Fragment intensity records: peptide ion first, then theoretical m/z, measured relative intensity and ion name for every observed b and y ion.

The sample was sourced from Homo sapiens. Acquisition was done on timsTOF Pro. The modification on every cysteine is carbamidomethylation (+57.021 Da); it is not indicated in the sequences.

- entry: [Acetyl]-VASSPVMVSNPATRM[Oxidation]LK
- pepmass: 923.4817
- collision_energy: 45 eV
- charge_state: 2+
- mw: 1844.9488
1. 300.155 405 b3+
2. 387.187 1000 b4+
3. 714.349 295 b7+
4. 813.417 532 b8+
5. 1033.546 477 y9+
6. 1132.614 327 y10+
7. 1459.776 423 y13+
8. 1546.808 86 y14+

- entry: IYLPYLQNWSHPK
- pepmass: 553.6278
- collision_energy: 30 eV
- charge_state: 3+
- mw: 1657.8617
1. 277.155 720 b2+
2. 468.257 656 y4+
3. 487.292 904 b4+
4. 586.796 656 y9++
5. 650.355 472 b5+
6. 654.336 1000 y5+
7. 691.864 816 y11++
8. 768.379 328 y6+
9. 896.437 440 y7+
10. 1009.521 432 y8+
11. 1269.637 856 y10+

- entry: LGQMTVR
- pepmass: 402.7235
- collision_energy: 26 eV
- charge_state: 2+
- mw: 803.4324
1. 274.187 343 y2+
2. 375.235 438 y3+
3. 506.276 476 y4+
4. 634.334 296 y5+
5. 691.356 1000 y6+

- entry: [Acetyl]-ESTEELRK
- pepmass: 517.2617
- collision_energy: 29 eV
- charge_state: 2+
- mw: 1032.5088
1. 303.214 846 y2+
2. 416.298 1000 y3+
3. 545.341 637 y4+
4. 674.383 99 y5+
5. 775.431 736 y6+
6. 887.411 846 b7+

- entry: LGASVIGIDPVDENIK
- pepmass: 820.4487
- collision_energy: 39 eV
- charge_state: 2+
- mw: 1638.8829
1. 428.250 604 b5+
2. 503.282 316 y4+
3. 541.334 529 b6+
4. 598.356 276 b7+
5. 618.309 444 y5+
6. 711.440 591 b8+
7. 717.378 1000 y6+
8. 814.430 938 y7+
9. 826.467 151 b9+
10. 929.457 249 y8+
11. 1022.588 249 b11+
12. 1042.542 551 y9+
13. 1099.563 951 y10+
14. 1212.647 240 y11+
15. 1311.715 160 y12+
16. 1398.747 204 y13+